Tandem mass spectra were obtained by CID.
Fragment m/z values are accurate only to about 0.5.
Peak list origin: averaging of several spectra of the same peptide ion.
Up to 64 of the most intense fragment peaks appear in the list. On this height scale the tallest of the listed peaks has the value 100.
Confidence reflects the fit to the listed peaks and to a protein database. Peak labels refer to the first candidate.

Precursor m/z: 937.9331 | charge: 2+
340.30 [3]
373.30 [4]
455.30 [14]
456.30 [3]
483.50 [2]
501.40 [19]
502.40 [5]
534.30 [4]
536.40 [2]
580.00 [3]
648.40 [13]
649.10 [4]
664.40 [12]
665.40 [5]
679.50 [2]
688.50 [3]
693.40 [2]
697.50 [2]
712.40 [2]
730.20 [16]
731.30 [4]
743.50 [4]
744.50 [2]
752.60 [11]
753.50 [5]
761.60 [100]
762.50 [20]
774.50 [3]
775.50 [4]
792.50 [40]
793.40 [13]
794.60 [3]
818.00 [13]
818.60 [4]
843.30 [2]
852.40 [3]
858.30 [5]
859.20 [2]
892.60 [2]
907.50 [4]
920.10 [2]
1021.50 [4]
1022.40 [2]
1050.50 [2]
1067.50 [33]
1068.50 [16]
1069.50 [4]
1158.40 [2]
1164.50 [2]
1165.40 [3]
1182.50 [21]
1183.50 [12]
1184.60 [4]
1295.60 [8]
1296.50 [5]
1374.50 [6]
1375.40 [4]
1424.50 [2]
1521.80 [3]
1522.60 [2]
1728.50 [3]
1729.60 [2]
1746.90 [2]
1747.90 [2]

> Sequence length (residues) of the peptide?
15 residues.

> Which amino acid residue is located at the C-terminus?
Lysine (K)

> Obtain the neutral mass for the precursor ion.
From (m/z − 1.00728) × 2 we get 1873.852 Da.

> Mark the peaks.
ion	m/z
y4	501.40
y5	664.40
y6	792.50
y7	907.50
y8	1067.50
y8 2+	534.30
y9	1182.50
y10	1295.60
y10 2+	648.40
y12	1521.80
y12 2+	761.60
y13 2+	818.00
b6	693.40
b11	1374.50
y6-H2O	774.50
y6-NH3	775.50
y8-NH3	1050.50
y9-H2O	1164.50
y9-NH3	1165.40
y12-H2O 2+	752.60
y14-NH3	1746.90
y4 M+1	502.40
y6 M+1	793.40
y8 M+1	1068.50
y9 M+1	1183.50
y10 M+1	1296.50
b11 M+1	1375.40
y14-NH3 M+1	1747.90

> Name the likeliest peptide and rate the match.
Q[Gln->pyro-Glu]EIPEIDC[Carbamidomethyl]DQYPTRK [99%]

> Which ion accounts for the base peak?
The ion y12 2+ gives the peak at m/z 761.60; it corresponds to the last 12 residues (PEIDCDQYPTRK), charge 2+.

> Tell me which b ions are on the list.
b6 and b11.

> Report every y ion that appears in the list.
y4, y5, y6, y7, y8, y9, y10, y12 and y13.

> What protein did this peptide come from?
Ovoinhibitor (SPINK5, P10184), residues 263 to 277.